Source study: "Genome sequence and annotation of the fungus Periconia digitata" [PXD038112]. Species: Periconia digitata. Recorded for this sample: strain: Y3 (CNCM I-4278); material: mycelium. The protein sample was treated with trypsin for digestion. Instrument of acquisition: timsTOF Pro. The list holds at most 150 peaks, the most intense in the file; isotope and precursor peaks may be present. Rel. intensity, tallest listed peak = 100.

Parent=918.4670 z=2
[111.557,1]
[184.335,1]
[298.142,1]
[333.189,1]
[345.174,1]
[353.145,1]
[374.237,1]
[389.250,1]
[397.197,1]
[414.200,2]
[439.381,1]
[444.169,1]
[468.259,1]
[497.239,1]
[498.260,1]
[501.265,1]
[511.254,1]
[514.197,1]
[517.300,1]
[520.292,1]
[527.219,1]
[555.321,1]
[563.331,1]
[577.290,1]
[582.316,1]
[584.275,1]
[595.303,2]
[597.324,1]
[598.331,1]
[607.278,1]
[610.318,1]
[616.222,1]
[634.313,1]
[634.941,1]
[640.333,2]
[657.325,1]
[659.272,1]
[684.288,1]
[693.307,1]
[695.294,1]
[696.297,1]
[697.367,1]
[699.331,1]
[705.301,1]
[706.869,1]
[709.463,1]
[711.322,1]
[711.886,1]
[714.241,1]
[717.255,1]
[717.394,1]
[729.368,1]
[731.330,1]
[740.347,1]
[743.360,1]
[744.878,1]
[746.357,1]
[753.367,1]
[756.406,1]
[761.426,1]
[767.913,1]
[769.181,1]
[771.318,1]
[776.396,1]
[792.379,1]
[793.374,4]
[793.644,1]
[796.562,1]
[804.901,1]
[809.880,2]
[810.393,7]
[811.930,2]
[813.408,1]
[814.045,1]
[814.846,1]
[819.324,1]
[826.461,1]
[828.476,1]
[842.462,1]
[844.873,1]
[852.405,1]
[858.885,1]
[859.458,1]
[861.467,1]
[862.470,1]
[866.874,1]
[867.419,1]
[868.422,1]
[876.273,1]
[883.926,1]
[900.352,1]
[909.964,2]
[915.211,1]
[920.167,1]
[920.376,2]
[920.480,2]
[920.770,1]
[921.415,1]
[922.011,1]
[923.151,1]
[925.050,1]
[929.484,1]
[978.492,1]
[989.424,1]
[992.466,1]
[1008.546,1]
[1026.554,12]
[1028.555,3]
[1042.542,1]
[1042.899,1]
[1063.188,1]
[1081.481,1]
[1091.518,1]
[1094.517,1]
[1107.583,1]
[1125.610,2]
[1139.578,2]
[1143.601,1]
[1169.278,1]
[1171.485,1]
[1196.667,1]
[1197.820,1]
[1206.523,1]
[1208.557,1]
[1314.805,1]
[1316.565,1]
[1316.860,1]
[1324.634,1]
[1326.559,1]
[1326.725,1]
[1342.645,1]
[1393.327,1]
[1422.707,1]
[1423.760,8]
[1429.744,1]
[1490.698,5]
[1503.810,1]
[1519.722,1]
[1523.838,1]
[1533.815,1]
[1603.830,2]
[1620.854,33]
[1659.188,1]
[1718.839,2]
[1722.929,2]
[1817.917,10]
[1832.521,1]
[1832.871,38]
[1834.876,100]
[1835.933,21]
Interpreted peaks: 1620.854: y16, 1835.933: precursor, 1026.554: y10, 810.393: b8, 793.374: b8-NH3, 909.964: precursor-NH3(2+), 1125.610: y11, 1603.830: y16-NH3, 595.303: int. PTPEAV, 414.200: b4, 929.484: y9, 1196.667: y12, 792.379: b8-H2O, 861.467: y17(2+), 693.307: b7-H2O, 1008.546: y10-H2O, 517.300: y5, 333.189: y3, 511.254: b5, 711.886: y14(2+), 842.462: y8, 711.322: b7, 1091.518: b11
Peptide: NTPTPEAVPSPVEAIASR [probable, 90%]
PTMs: none | Formula: C79H130N22O28 | Error: -12.5 ppm | Backbone bonds with an ion: 12 of 17 | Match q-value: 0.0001 | Protein: Uncharacterized protein (PDIGIT_LOCUS3310, A0A9W4U8T6) | Precursor neutral mass: 1834.919 Da